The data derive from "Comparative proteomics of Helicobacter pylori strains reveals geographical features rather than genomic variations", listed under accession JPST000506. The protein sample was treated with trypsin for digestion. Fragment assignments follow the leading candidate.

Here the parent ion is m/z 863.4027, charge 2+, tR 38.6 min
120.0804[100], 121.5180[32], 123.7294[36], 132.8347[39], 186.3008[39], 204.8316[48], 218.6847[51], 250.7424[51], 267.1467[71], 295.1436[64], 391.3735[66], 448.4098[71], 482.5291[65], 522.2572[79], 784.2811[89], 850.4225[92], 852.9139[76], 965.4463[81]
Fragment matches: 850.42 = y7, 965.45 = y8, 295.14 = b2, 267.15 = a2, 120.08 = imm(F)
Suggested sequence: FFIESHDFNATQNR (60%)
Observed mass: 1724.791 Da